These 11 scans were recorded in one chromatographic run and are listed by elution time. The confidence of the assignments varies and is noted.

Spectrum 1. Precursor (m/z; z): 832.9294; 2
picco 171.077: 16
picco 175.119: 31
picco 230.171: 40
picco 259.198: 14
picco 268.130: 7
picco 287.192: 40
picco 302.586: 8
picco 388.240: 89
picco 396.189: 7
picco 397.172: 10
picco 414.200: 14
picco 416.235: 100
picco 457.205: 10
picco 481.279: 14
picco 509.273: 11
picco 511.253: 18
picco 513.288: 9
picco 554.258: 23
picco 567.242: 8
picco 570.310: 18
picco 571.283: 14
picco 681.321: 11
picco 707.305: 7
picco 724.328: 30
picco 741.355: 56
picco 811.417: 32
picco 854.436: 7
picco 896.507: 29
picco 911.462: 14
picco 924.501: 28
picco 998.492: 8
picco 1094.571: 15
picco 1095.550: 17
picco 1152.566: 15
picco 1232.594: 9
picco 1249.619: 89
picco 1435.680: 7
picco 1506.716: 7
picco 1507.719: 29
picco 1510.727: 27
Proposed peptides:
1. (+229.16)-GEPGPSGLP(+15.99)GPP(+15.99)GER [medium]
What each peak is:
- b_2, 416.24
- y_13, 1249.62
- a_2, 388.24
- y_7, 741.36
- b_1, 287.19
- intact tag, 230.17
- b_7, 811.42
- y_1, 175.12
- y_7-NH3, 724.33
- a_8, 896.51
- b_8, 924.50
- y_5-NH3, 554.26
- b_4, 570.31
- y_11, 1095.55
- internal P(+15.99)G, 171.08
- y_12, 1152.57
- b_10, 1094.57
- a_1, 259.20
- y_5, 571.28
- y_9, 911.46
- y_14-NH3(2+), 681.32
- internal PGPSGL, 509.27
- y_4-NH3, 457.21
- internal PP(+15.99)GE, 397.17
- b_3, 513.29
- y_13-NH3, 1232.59
- internal P(+15.99)GPP(+15.99)GE, 567.24
- y_10, 998.49
- y_8, 854.44
- internal P(+15.99)GP, 268.13
- internal PGPSG, 396.19

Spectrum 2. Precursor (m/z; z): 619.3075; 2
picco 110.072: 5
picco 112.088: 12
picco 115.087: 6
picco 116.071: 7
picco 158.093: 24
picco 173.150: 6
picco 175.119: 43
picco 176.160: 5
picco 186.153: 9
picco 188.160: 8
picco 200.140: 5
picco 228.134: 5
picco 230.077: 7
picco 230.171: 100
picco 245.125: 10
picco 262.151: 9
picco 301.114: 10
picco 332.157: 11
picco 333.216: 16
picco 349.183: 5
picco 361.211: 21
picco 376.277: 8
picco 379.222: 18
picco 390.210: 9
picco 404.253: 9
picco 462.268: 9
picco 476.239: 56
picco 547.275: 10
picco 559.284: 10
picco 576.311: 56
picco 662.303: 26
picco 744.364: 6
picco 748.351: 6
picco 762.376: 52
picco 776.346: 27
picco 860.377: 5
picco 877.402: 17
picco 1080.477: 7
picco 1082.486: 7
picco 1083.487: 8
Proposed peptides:
1. (+229.16)-MN(+0.98)ADNLSSR [high]
Calculated monoisotopic mass: 1236.5971 Da | Bond coverage: 8 of 8 | Order not shown by the fragments: none
What each peak is:
- intact tag, 230.17
- b_2, 476.24
- y_5, 576.31
- y_7, 762.38
- y_1, 175.12
- b_5, 776.35
- b_4, 662.30
- y_1-NH3, 158.09
- b_1, 361.21
- y_8, 877.40
- a_1, 333.22
- R-NH3 immonium, 112.09
- y_3-NH3, 332.16
- y_2-NH3, 245.13
- y_5-NH3, 559.28
- internal ADN, 301.11
- b_3, 547.28
- y_2, 262.15
- y_4, 462.27
- internal DN, 230.08
- y_7-H2O, 744.36
- a_5, 748.35
- internal NL-CO, 200.14
- y_3, 349.18
- y_8-NH3, 860.38
- internal NL, 228.13

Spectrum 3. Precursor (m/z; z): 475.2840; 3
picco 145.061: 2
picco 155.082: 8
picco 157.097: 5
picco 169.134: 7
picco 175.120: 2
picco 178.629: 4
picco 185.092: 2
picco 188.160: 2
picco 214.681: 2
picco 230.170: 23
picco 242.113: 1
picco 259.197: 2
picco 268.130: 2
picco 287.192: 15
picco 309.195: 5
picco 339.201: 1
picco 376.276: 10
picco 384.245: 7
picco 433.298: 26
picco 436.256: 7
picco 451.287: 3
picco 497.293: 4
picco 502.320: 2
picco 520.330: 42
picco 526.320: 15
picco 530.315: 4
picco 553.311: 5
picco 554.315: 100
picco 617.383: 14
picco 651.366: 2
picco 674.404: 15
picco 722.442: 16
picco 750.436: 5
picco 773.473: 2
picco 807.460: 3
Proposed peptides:
1. (+229.16)-GPP(+15.99)GPVGPSGK(+229.16) [medium]
What each peak is:
- b_4, 554.32
- y_3, 520.33
- y_2, 433.30
- intact tag, 230.17
- a_6, 722.44
- y_5, 674.40
- b_1, 287.19
- a_4, 526.32
- y_4, 617.38
- y_1, 376.28
- internal GP, 155.08
- b_2, 384.25
- b_6, 750.44
- y_4(2+), 309.20
- internal VG, 157.10
- b_3, 497.29
- b_7, 807.46
- y_3-H2O, 502.32
- internal PP(+15.99)G, 268.13
- y_6, 773.47
- b_5, 651.37
- internal PS, 185.09
- a_1, 259.20
- internal SG, 145.06
- internal GPS, 242.11

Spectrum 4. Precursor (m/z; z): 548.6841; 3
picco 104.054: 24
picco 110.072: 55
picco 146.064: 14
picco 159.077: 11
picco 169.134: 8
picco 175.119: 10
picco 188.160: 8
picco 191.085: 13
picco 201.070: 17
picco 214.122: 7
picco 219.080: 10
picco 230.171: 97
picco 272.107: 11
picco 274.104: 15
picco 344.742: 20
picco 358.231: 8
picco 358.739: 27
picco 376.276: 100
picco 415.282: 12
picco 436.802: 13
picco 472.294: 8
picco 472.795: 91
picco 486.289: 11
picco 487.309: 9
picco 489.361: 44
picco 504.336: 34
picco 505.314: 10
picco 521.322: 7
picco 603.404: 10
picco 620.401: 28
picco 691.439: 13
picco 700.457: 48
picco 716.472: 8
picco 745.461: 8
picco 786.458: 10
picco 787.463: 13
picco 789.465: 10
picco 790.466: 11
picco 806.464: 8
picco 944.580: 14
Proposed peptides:
1. (+229.16)-K(+229.16)ELDPVQK(+229.16) [high]
Calculated monoisotopic mass: 1643.0226 Da | Bond coverage: 6 of 7 | Order not shown by the fragments: K1-E2
What each peak is:
- y_1, 376.28
- intact tag, 230.17
- b_4(2+), 472.80
- y_4, 700.46
- y_2, 504.34
- b_2(2+), 358.74
- b_4, 944.58
- b_3(2+), 415.28
- y_3, 603.40
- y_2-NH3, 487.31
- b_2, 716.47
- b_5(2+), 521.32

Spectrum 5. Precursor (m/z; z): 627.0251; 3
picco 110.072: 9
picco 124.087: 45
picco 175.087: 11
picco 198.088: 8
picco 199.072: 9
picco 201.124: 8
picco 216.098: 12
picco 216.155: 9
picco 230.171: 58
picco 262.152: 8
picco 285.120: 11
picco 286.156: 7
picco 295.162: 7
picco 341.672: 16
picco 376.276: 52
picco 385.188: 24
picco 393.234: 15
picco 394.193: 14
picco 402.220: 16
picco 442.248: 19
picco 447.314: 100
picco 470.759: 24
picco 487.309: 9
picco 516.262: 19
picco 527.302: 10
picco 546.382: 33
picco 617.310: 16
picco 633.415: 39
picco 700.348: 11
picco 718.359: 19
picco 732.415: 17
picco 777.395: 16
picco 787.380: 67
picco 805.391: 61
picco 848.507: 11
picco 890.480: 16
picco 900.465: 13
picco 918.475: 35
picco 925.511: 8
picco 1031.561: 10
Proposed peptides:
1. (+229.16)-GN(+0.98)NTTSLLSQSVAK(+229.16) [fairly high]
Calculated monoisotopic mass: 1878.0464 Da | Bond coverage: 11 of 13 | Protein match: Cytochrome b-c1 complex subunit 2, mitochondrial (Uqcrc2, Q9DB77) | Order not shown by the fragments: G1-N2, S9-Q10
What each peak is:
- y_2, 447.31
- b_6-H2O, 787.38
- b_6, 805.39
- intact tag, 230.17
- y_1, 376.28
- y_4, 633.42
- b_7, 918.48
- y_3, 546.38
- b_2-NH3, 385.19
- b_3, 516.26
- b_5, 718.36
- b_2, 402.22
- a_7, 890.48
- b_4, 617.31
- a_6, 777.40
- b_7-H2O, 900.47
- internal NT, 216.10
- y_6, 848.51
- b_5-H2O, 700.35
- b_8, 1031.56
- internal SL, 201.12
- internal NT-H2O, 198.09

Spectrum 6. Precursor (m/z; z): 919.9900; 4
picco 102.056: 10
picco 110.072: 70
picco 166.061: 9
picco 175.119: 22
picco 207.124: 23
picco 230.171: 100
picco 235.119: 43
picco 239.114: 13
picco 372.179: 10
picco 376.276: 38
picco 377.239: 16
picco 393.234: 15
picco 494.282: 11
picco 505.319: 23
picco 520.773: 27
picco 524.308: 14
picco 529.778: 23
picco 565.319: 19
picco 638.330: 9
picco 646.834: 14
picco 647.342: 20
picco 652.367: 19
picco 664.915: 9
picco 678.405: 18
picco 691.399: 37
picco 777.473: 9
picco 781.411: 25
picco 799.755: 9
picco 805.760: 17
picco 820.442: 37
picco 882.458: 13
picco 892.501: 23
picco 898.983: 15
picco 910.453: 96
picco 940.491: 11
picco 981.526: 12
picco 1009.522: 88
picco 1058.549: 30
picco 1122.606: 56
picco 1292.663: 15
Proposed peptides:
1. (+229.16)-YTALVDQEEK(+229.16)EDVK(+229.16)SC(+57.02)AEFVSGSQLR at M+1 [fairly high]
Calculated monoisotopic mass: 3674.9070 Da | Bond coverage: 10 of 25 | Protein match: ATP synthase peripheral stalk subunit d, mitochondrial (Atp5pd, Q9DCX2) | Order not shown by the fragments: Q7-D12, V13-V20, S21-G22, S23-L25
What each peak is:
- intact tag, 230.17
- b_22(3+), 1058.55
- b_6, 892.50
- y_1, 175.12
- y_6, 647.34
- b_3, 565.32
- b_4, 678.41
- b_1, 393.23
- y_14(2+), 898.98
- b_12(2+), 940.49
- b_2, 494.28
- E immonium, 102.06
- b_5, 777.47

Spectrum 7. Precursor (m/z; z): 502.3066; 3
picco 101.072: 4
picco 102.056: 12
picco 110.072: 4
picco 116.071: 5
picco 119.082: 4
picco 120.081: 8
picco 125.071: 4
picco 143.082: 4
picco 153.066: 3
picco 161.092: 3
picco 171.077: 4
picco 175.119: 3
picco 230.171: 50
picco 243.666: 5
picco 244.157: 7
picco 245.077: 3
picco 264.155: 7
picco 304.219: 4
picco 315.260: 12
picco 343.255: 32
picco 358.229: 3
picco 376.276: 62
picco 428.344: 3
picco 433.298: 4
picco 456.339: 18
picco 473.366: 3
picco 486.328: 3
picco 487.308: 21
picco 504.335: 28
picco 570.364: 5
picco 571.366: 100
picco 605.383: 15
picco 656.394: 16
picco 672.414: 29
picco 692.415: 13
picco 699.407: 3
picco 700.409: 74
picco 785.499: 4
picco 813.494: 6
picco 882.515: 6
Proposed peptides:
1. (+229.16)-LIN(+0.98)ELSTQK(+229.16) [high]
Calculated monoisotopic mass: 1503.8914 Da | Bond coverage: 8 of 8 | Protein match: Myosin-4 (Myh4, Q5SX39) | Order not shown by the fragments: none
What each peak is:
- b_3, 571.37
- b_4, 700.41
- y_1, 376.28
- intact tag, 230.17
- b_1, 343.26
- a_4, 672.41
- y_2, 504.34
- y_2-NH3, 487.31
- b_2, 456.34
- y_3, 605.38
- y_4, 692.42
- a_1, 315.26
- E immonium, 102.06
- y_2-NH3(2+), 244.16
- b_5, 813.49
- b_6-H2O, 882.52
- a_5, 785.50
- Q immonium, 101.07
- a_2, 428.34
- internal N(+0.98)E, 245.08
- y_2-H2O, 486.33

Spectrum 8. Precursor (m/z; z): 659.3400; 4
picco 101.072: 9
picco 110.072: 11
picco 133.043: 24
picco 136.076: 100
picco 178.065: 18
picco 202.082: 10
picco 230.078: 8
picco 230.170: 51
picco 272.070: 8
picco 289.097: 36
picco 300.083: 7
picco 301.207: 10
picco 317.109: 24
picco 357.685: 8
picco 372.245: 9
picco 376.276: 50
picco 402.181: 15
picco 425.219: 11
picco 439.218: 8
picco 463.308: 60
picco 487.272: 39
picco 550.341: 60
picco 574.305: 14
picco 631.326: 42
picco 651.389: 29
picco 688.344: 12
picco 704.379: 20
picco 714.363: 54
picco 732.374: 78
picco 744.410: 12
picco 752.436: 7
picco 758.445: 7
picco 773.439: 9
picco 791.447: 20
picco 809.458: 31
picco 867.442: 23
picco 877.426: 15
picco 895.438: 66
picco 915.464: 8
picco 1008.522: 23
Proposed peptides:
1. (+229.16)-AADSGTYIC(+57.02)QLSNDVGTTSSK(+229.16) at M+1 [fairly high]
Calculated monoisotopic mass: 2632.3056 Da | Bond coverage: 14 of 20 | Protein match: Titin (Ttn, A2ASS6) | Order not shown by the fragments: C9-V15
What each peak is:
- Y immonium, 136.08
- b_6, 732.37
- b_7, 895.44
- y_2, 463.31
- y_3, 550.34
- b_6-H2O, 714.36
- intact tag, 230.17
- y_1, 376.28
- b_5, 631.33
- b_3, 487.27
- internal C(+57.02)Q, 289.10
- y_6, 809.46
- y_4, 651.39
- internal SND, 317.11
- C(cam) immonium, 133.04
- b_8, 1008.52
- a_7, 867.44
- a_6, 704.38
- y_6-H2O, 791.45
- b_7-H2O, 877.43
- internal IC(+57.02)Q, 402.18
- b_4, 574.31
- b_1, 301.21
- internal SN, 202.08
- b_2, 372.25
- Q immonium, 101.07
- internal ND, 230.08
- y_5, 752.44

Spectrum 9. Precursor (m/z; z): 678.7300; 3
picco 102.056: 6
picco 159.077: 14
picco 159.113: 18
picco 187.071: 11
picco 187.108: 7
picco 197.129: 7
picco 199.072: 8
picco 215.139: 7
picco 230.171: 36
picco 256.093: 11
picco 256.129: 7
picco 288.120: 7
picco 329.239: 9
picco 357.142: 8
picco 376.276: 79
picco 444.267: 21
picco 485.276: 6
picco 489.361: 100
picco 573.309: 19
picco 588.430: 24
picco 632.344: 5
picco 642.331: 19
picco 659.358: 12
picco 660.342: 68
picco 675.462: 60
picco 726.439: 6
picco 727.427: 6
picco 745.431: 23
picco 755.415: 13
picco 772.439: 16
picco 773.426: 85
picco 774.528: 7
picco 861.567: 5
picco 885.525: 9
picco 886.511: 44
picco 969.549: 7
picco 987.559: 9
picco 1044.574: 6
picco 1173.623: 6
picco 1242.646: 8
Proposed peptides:
1. (+229.16)-VDQ(+0.98)SILTGESVSVIK(+229.16) [high]
Calculated monoisotopic mass: 2033.1662 Da | Bond coverage: 14 of 14 | Order not shown by the fragments: none
What each peak is:
- y_2, 489.36
- b_5, 773.43
- y_1, 376.28
- b_4, 660.34
- y_4, 675.46
- b_6, 886.51
- intact tag, 230.17
- y_3, 588.43
- a_5, 745.43
- b_2, 444.27
- b_4-H2O, 642.33
- b_3, 573.31
- internal SV-CO, 159.11
- internal TG, 159.08
- b_5-H2O, 755.42
- internal GE, 187.07
- b_1, 329.24
- b_7, 987.56
- b_10-H2O, 1242.65
- internal SV, 187.11
- y_5, 774.53
- b_7-H2O, 969.55
- internal LT-H2O, 197.13
- internal TGE, 288.12
- internal LT, 215.14
- b_9, 1173.62
- E immonium, 102.06
- b_8, 1044.57
- a_4, 632.34
- y_6, 861.57

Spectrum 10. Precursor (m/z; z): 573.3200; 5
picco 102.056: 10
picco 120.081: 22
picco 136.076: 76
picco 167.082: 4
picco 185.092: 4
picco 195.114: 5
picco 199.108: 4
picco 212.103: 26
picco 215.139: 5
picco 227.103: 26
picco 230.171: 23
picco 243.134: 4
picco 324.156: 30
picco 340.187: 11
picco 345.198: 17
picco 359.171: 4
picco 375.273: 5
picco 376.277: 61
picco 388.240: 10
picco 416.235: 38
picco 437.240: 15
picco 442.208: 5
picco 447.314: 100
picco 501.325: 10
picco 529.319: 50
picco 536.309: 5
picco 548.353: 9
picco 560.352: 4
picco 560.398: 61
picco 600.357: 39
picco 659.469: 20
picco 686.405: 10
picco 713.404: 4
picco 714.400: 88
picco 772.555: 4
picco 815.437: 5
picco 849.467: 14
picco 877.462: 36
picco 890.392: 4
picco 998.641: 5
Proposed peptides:
1. (+229.16)-DALANYPNFTSVEDPPEIVLAK(+229.16) at M+1 [fairly high]
Calculated monoisotopic mass: 2860.5264 Da | Bond coverage: 13 of 21 | Protein match: Nebulin (Neb, A0A571BF58) | Order not shown by the fragments: P7-D14, P16-E17
What each peak is:
- y_2, 447.31
- b_5, 714.40
- Y immonium, 136.08
- y_1, 376.28
- y_3, 560.40
- b_3, 529.32
- b_4, 600.36
- b_2, 416.24
- b_6, 877.46
- internal PPE, 324.16
- internal PN, 212.10
- internal PE, 227.10
- intact tag, 230.17
- F immonium, 120.08
- y_4, 659.47
- b_1, 345.20
- internal PPEI, 437.24
- a_6, 849.47
- internal PEI, 340.19
- a_3, 501.33
- a_2, 388.24
- E immonium, 102.06
- a_5, 686.41
- y_8(2+), 548.35
- internal PP, 195.11
- y_7, 998.64
- internal PPEIV, 536.31
- internal EI-CO, 215.14
- internal EI, 243.13
- internal PE-CO, 199.11
- internal PNF, 359.17
- y_5, 772.56

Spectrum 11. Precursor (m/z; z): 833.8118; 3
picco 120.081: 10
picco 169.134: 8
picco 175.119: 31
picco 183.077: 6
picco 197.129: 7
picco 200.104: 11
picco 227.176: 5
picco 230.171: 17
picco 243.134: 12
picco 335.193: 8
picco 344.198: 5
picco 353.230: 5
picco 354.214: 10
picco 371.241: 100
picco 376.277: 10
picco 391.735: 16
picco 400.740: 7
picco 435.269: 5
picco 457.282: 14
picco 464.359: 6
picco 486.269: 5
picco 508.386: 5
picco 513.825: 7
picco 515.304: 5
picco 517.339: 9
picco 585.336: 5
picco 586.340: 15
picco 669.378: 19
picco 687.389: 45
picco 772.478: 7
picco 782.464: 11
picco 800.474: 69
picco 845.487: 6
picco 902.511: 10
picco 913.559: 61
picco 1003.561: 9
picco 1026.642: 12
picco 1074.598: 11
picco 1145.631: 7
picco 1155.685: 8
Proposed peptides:
1. (+229.16)-PSTATLLLEAQAATGFLVDPVR [high]
Calculated monoisotopic mass: 2498.3947 Da | Bond coverage: 16 of 21 | Protein match: Plectin (Plec, Q9QXS1) | Order not shown by the fragments: P1-T3, A10-Q11, F16-L17, P20-V21
What each peak is:
- y_3, 371.24
- b_6, 800.47
- b_7, 913.56
- b_5, 687.39
- y_1, 175.12
- b_5-H2O, 669.38
- intact tag, 230.17
- b_4, 586.34
- b_8, 1026.64
- internal LE, 243.13
- b_6-H2O, 782.46
- y_10, 1074.60
- internal AQ, 200.10
- y_3-NH3, 354.21
- F immonium, 120.08
- y_8, 902.51
- y_9, 1003.56
- internal PV-CO, 169.13
- b_9, 1155.69
- y_11, 1145.63
- internal PV, 197.13
- a_6, 772.48
- y_7, 845.49
- y_5, 585.34
- y_3-H2O, 353.23
- b_3, 515.30
- y_4, 486.27
- internal LL, 227.18

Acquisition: Sample origin: Mus musculus. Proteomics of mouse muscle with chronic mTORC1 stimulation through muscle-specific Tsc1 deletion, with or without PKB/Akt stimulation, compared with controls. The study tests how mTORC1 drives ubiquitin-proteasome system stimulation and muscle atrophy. Sample conditions: material: skeletal muscle. Proteins were digested with trypsin. MS used: Q Exactive HF.